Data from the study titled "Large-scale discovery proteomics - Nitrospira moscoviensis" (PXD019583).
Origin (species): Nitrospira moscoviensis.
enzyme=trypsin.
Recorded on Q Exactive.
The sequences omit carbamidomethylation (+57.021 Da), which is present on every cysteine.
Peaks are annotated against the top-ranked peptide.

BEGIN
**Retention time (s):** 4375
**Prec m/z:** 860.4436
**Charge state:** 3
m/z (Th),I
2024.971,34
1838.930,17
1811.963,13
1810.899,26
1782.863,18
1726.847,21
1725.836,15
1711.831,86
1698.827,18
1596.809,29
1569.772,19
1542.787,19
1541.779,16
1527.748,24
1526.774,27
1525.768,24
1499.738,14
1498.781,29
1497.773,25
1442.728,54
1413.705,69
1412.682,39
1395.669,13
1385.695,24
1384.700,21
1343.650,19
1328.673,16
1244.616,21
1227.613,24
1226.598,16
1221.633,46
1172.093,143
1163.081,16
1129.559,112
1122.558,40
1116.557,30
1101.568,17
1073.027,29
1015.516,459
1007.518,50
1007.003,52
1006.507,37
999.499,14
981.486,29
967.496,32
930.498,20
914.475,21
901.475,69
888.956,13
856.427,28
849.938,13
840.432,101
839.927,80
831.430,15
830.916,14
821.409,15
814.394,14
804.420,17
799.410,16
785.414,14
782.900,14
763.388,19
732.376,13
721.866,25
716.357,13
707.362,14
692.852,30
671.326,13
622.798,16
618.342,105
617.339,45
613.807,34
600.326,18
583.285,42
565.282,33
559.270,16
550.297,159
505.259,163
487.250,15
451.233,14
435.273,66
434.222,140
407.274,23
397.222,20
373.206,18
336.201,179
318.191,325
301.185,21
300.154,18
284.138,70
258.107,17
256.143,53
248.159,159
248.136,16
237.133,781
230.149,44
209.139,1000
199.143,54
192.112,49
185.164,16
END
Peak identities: 248.16: y_2 +TK, 434.22: y_4 +DA, 505.26: y_5 +A, 618.34: y_6 +L, 804.42: y_7 +W, 901.48: y_8 +P, 451.23: y_8²⁺, 1015.52: y_9 +N, 1116.56: y_10 +T, 1413.71: y_13 +PAE, 707.36: y_13²⁺, 1569.77: y_14 +R, 1073.03: y_19²⁺, 1122.56: y_20²⁺ +V, 1172.09: y_21²⁺ +V, 1221.63: y_22²⁺ +V, 237.13: b_2 +HV, 336.20: b_3 +V, 435.27: b_4 +V, 550.30: b_5 +D, 732.38: b_13²⁺, 782.90: b_14²⁺ +T, 839.93: b_15²⁺ +N, 981.49: b_17²⁺ +PW, 230.15: y_2-H2O, 301.19: y_3-H2O, 487.25: y_5-H2O, 600.33: y_6-H2O, 1227.61: y_11-H2O, 1395.67: y_13-H2O, 914.48: y_16-H2O²⁺, 1006.51: y_18-H2O²⁺, 1007.00: y_18-NH3²⁺, 1163.08: y_21-H2O²⁺, 318.19: b_3-H2O, 716.36: b_7-H2O, 830.92: b_15-H2O²⁺, 209.14: a_2, 407.27: a_4, 199.14: internal VV, 256.14: internal PW-CO, 258.11: internal ADA, 284.14: internal PW, 300.15: internal LAD, 397.22: internal PWL, 583.29: internal PWLAD, 617.34: internal PSLYR, 840.43: b_15²⁺ 13C
Peptide: HVVVDPSLYRPAETNPWLADATK
Conf.: 99%
Competing matches: none
Chemical formula: C117H179N31O35 | Theoretical neutral mass: 2578.3180 Da | Precursor mass error: -3.5 ppm | Explained intensity: 79% | Cleavages seen: 15 of 22 | Residues whose order the peaks leave open: P6-Y9, P11-E13, D20-A21, T22-K23